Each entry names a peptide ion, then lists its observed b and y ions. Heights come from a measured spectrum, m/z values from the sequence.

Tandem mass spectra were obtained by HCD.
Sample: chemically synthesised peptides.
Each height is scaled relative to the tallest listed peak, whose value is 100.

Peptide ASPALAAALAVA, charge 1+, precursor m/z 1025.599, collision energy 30
256.129	8	b3
327.166	13	b4
440.250	29	b5
511.287	49	b6
582.325	81	b7
653.362	100	b8
766.446	68	b9
837.483	40	b10
936.551	4	b11

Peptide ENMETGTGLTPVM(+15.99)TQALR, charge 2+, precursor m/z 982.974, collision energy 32
175.119	15	y1
244.093	39	b2
288.203	8	y2
359.240	9	y3
375.133	19	b3
487.299	7	y4
504.176	7	b4
588.346	16	y5
735.382	10	y6
931.503	100	y8
1032.551	54	y9
1145.635	15	y10
1202.656	37	y11
1303.704	12	y12
1360.725	24	y13
1461.773	21	y14
1590.816	7	y15
1721.856	4	y16

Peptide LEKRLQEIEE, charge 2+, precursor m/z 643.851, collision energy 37
148.060	20	y1
243.134	22	b2
449.261	13	b7 2+
527.330	10	b4
768.473	28	b6
897.515	100	b7
1010.599	17	b8
1044.568	14	y8

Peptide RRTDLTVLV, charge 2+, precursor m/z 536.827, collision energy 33
118.086	11	y1
231.170	35	y2
265.146	87	b4 2+
313.210	4	b2
321.688	9	b5 2+
372.212	65	b6 2+
421.746	100	b7 2+
431.286	2	y4
478.288	87	b8 2+
529.284	23	b4
544.370	4	y5
743.416	2	b6
842.484	16	b7
916.546	2	y8
955.568	3	b8

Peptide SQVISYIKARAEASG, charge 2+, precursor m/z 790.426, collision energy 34
216.098	100	b2
315.166	56	b3
428.250	7	b4
515.282	2	b5
533.288	3	y10 2+
576.804	10	y11 2+
590.289	5	y6
633.346	9	y12 2+
661.326	15	y7
678.346	3	b6
682.880	5	y13 2+
789.421	27	y8
902.505	27	y9
1065.569	23	y10
1152.601	77	y11
1265.685	41	y12
1364.753	16	y13

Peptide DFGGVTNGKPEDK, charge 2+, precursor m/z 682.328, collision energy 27
147.113	15	y1
262.140	32	y2
263.103	25	b2
320.124	12	b3
377.146	54	b4
391.182	2	y3
444.725	9	y8 2+
476.214	26	b5
488.235	95	y4
494.259	8	y9 2+
522.770	22	y10 2+
551.280	95	y11 2+
577.262	12	b6
616.330	8	y5
624.815	51	y12 2+
691.305	5	b7
748.326	6	b8
787.394	29	y7
876.421	11	b9
888.442	100	y8
973.474	2	b10
987.511	13	y9
1044.532	12	y10
1101.553	45	y11
1102.516	23	b11
1217.543	11	b12

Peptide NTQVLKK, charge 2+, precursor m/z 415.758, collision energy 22
147.113	44	y1
216.098	51	b2
275.208	25	y2
308.213	4	y5 2+
344.156	17	b3
358.737	72	y6 2+
388.292	23	y3
443.225	38	b4
487.360	38	y4
556.309	18	b5
615.419	100	y5
684.404	6	b6
716.466	26	y6

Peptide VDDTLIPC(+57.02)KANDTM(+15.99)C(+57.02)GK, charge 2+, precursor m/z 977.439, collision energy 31
204.134	4	y2
215.103	3	b2
330.130	6	b3
364.165	8	y3
431.177	23	b4
511.200	3	y4
544.261	56	b5
612.248	11	y5
649.270	35	y11 2+
657.345	15	b6
705.812	8	y12 2+
727.275	3	y6
812.878	5	y14 2+
841.318	5	y7
870.392	6	y15 2+
912.355	10	y8
927.905	1	y16 2+
1040.450	3	y9
1200.481	3	y10
1297.533	100	y11
1342.631	1	b12
1410.617	7	y12

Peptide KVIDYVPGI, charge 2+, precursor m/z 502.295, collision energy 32
132.102	5	y1
189.123	4	y2
228.171	2	b2
286.176	100	y3
341.255	5	b3
385.245	3	y4
456.282	7	b4
619.345	13	b5
718.413	26	b6
872.488	3	b8

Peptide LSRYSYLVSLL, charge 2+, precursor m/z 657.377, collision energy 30
132.102	28	y1
201.123	79	b2
245.186	62	y2
332.218	21	y3
442.237	19	b7 2+
535.287	21	b9 2+
770.383	46	b6
883.467	100	b7
982.536	89	b8
1069.568	83	b9
1182.652	14	b10

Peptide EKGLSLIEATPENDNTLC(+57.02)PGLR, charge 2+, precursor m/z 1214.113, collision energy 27
175.119	8	y1
258.145	5	b2
315.166	3	b3
428.250	7	b4
442.277	40	y4
515.282	5	b5
602.308	18	y5
628.366	13	b6
715.392	5	y6
741.451	26	b7
816.440	4	y7
870.493	19	b8
930.483	21	y8
941.530	28	b9
1042.578	53	b10
1045.510	6	y9
1085.544	4	y20 2+
1149.592	4	y21 2+
1159.552	8	y10
1268.673	4	b12
1288.595	4	y11
1385.648	100	y12
1486.695	34	y13
1497.743	7	b14
1557.733	28	y14
1686.775	31	y15
1799.859	18	y16
1825.918	3	b17
1912.943	5	y17
1985.948	4	b18
1999.975	7	y18

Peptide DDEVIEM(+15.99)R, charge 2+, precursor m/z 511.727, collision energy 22
175.119	3	y1
231.061	30	b2
282.644	2	y4 2+
322.154	10	y2
332.178	2	y5 2+
360.104	73	b3
396.700	6	y6 2+
451.197	45	y3
459.172	38	b4
564.281	100	y4
572.256	6	b5
663.349	39	y5
701.299	1	b6
792.392	14	y6